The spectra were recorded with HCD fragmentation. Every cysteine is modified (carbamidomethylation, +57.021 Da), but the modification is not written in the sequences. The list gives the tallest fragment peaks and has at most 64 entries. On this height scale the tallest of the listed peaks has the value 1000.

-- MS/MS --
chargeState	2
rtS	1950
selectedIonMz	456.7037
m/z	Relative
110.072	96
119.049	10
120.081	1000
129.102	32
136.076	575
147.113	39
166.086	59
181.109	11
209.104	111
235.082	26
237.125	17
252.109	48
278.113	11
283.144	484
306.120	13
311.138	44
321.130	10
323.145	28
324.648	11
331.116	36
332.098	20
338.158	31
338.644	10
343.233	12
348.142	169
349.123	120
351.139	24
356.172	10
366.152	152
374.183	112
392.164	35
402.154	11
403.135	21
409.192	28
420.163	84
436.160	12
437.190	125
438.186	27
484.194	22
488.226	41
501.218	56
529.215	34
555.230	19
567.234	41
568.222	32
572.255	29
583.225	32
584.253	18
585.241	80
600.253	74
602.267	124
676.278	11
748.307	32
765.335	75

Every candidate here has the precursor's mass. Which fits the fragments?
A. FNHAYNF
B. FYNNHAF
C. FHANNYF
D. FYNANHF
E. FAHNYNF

Best fit: B
Matching the b and y ions to the spectrum gives 2 for A, 9 for B, 4 for C, 5 for D and 3 for E.

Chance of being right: 0.99
Annotated peaks: 120.081 [Imm-F] | 136.076 [Imm-Y] | 283.144 [a2+] | 366.152 [internal-NNH] | 437.190 [internal-NNHA] | 602.267 [y5+] | 374.183 [y3+] | 209.104 [internal-HA] | 110.072 [Imm-H] | 585.241 [y5-NH3+] | 765.335 [y6+] | 166.086 [y1+] | 252.109 [internal-NH] | 311.138 [b2+] | 488.226 [y4+] | 529.215 [internal-YNNH] | 748.307 [y6-NH3+] | 323.145 [internal-NHA] | 237.125 [y2+] | 181.109 [internal-HA-CO] | 278.113 [internal-YN] | 676.278 [b5+] | 356.172 [y3-H2O+] | 338.644 [b5++]